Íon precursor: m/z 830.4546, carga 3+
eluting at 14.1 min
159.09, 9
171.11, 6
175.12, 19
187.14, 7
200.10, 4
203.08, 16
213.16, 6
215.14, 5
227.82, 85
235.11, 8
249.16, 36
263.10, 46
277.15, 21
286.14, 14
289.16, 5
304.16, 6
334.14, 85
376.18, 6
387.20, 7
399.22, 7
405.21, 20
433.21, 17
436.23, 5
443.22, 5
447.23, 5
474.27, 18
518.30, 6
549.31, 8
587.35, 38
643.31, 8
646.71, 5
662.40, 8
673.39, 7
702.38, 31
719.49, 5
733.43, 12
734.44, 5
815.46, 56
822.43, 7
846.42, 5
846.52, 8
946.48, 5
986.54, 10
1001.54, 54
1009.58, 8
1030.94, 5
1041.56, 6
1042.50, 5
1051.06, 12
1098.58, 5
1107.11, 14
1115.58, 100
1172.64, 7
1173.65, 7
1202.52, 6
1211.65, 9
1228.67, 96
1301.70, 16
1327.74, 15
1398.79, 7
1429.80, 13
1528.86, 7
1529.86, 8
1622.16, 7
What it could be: {"LYIESGANIVKEYYLAILFNR": "firm, 99%"}
Mods: none | Elemental formula: C118H181N27O32 | Precursor mass error: +2.2 ppm | Matched intensity: 20% | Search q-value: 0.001 | Protein's organism: Campylobacter jejuni | Order taken from the database: L1-Y2, I3-I9
Annotated peaks: y1 = 175.12, a2 = 249.16, b2 = 277.15, y2 = 289.16, y3 = 436.23, y4 = 549.31, y5 = 662.40, y6 = 733.43, b14(2+) = 822.43, y7 = 846.52, y8 = 1009.58, y18-H2O(2+) = 1041.56, y19-NH3(2+) = 1098.58, y19(2+) = 1107.11, y9 = 1172.64, y9 13C = 1173.65, y10 = 1301.70, y11 = 1429.80, y12 = 1528.86, y12 13C = 1529.86

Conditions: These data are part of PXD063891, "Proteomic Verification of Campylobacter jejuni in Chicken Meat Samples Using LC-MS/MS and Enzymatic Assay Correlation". The sample comes from Campylobacter jejuni. Conditions of this sample: material: bacterial colonies isolated from retail chicken meat; medium: selective agar, microaerobic, 37 °C; extract: whole-cell lysate, in-gel trypsin digest. Cleavage enzyme: trypsin. Spectrometer: Orbitrap Exploris 240.